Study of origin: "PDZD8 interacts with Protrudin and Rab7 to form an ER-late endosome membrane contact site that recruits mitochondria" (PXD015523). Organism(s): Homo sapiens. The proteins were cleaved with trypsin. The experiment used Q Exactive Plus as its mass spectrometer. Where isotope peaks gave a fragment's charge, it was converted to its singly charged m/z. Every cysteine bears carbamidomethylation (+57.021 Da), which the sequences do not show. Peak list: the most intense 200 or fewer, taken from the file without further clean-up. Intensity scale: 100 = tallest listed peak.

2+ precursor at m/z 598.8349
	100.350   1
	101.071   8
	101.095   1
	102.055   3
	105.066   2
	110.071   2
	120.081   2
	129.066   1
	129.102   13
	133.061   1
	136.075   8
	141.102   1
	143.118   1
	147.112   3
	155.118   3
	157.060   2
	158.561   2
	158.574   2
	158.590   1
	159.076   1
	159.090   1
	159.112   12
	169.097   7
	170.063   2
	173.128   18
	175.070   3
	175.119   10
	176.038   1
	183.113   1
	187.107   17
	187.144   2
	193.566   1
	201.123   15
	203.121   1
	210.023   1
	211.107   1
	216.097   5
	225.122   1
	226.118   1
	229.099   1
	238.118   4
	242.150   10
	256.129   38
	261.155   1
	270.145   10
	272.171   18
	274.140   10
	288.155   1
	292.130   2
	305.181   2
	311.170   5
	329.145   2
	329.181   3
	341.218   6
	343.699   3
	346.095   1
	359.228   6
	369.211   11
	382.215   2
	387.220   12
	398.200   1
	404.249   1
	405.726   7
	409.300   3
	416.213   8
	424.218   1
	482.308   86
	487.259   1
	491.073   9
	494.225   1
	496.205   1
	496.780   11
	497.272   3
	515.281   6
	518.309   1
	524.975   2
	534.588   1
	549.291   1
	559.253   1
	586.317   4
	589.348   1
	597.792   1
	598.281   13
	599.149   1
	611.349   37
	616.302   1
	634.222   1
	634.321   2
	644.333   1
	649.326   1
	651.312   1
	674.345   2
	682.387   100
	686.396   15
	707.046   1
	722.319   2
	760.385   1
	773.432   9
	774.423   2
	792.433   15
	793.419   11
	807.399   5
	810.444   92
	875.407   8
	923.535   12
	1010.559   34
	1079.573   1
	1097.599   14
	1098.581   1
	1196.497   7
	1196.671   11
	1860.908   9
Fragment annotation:
175.12  y1 +R
272.17  y2 +P
482.31  y4 +PL
611.35  y5 +E
682.39  y6 +A
810.44  y7 +Q
405.73  y7²⁺
923.54  y8 +L
1010.56  y9 +S
1097.60  y10 +S
187.11  b2 +VS
274.14  b3 +S
387.22  b4 +L
515.28  b5 +Q
586.32  b6 +A
792.43  y7-H2O
793.42  y7-NH3
496.78  y9-H2O²⁺
1079.57  y10-H2O
169.10  b2-H2O
256.13  b3-H2O
369.21  b4-H2O
497.27  b5-H2O
159.11  a2
359.23  a4
157.06  int. SS-H2O
173.13  int. SL-CO
175.07  int. SS
183.11  int. SL-H2O
201.12  int. SL
242.15  int. LQ
270.15  int. SSL-H2O
288.16  int. SSL
311.17  int. SLQ-H2O
329.15  int. QAE
329.18  int. SLQ
416.21  int. SSLQ
101.07  imm Q
102.06  imm E
Proposed peptide: VSSLQAEPLPR
Probability: 0.99
Mods: none
Error: -0.7 ppm
Backbone bonds with an ion: 9 of 10
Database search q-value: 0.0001
Species: Homo sapiens
Precursor neutral mass: 1195.655 Da